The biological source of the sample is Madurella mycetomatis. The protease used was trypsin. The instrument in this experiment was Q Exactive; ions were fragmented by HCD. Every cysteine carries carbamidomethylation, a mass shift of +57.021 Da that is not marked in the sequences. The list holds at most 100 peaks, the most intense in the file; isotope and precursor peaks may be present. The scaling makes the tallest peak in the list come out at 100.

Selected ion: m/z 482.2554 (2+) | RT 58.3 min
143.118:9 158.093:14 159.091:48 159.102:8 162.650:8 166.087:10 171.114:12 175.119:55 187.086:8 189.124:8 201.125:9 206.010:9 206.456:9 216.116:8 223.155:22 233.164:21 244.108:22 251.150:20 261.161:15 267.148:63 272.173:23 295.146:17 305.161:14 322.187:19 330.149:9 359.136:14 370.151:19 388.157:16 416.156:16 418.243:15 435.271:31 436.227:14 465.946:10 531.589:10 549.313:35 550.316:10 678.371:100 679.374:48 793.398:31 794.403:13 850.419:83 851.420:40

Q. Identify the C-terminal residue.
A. R, arginine.

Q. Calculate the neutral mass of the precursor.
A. Neutral mass: 962.496 Da; formula: (m/z − 1.00728) × 2.

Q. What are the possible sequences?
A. LGDGWIFR
Confidence: 99%

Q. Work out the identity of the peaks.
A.
678.37	y5
850.42	y7
175.12	y1
159.09	imm(W)
679.37	y5 13C
851.42	y7 13C
793.40	y6
435.27	y3
244.11	internal-GW
233.16	internal-IF-CO
322.19	y2
416.16	internal-GDGW
261.16	internal-IF
418.24	y3-NH3
359.14	internal-DGW
158.09	y1-NH3
305.16	y2-NH3
794.40	y6 13C
171.11	b2
143.12	a2